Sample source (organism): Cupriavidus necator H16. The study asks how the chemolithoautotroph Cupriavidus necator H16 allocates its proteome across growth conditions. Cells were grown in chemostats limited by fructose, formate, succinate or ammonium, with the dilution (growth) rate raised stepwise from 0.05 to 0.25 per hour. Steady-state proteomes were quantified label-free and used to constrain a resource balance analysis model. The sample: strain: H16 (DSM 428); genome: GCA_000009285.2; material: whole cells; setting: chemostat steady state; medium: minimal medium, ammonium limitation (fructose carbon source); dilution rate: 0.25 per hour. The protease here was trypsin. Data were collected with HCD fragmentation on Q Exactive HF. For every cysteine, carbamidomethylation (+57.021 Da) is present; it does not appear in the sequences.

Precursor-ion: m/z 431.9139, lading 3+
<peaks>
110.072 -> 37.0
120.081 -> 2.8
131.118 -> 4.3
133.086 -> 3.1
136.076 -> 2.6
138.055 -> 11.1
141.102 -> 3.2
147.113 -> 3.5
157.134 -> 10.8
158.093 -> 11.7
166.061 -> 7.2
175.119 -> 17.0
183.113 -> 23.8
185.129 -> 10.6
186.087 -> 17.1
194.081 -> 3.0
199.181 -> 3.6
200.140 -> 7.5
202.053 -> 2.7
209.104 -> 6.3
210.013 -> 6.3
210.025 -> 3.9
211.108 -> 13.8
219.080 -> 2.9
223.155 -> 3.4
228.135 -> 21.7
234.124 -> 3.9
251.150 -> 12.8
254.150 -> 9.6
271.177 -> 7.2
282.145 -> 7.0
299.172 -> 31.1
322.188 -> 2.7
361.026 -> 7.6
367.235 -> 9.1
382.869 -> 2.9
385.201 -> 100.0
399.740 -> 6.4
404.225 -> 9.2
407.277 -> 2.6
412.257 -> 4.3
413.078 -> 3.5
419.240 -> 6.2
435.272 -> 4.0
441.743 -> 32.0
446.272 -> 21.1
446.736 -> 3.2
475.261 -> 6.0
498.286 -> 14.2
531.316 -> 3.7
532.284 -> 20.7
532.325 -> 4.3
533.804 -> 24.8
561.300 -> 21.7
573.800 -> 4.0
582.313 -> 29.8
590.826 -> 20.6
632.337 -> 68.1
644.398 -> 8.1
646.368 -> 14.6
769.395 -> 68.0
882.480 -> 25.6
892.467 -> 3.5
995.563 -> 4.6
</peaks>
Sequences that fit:
#1 LNALIHADTAVR | near certain
Formula: C56H96N18O17 | Theoretical neutral mass: 1292.7201 Da | Precursor mass error: -0.2 ppm | Bond coverage: 10 of 11 | Protein: Alanyl-tRNA editing protein (H16_A2657, Q0K8D4) | Position in protein: 149-160
Fragment ions:
175.119 → y1
446.272 → y4
561.300 → y5
632.337 → y6
769.395 → y7
385.201 → y7^2+
882.480 → y8
441.743 → y8^2+
995.563 → y9
498.286 → y9^2+
533.804 → y10^2+
590.826 → y11^2+
228.135 → b2
299.172 → b3
412.257 → b4
475.261 → b9^2+
158.093 → y1-NH3
582.313 → y11-NH3^2+
211.108 → b2-NH3
282.145 → b3-NH3
200.140 → a2
271.177 → a3
157.134 → int. AL-CO
185.129 → int. AL
186.087 → int. NA
209.104 → int. HA
223.155 → int. IH-CO
251.150 → int. IH
322.188 → int. IHA
435.272 → int. ALIH
110.072 → immonium H
Probably mixed in: RVYINIGAGTAR, charge 3, m/z 430.91; its peaks: y4 404.225, b3 419.240, y6 532.284, b4 532.325, b5 646.368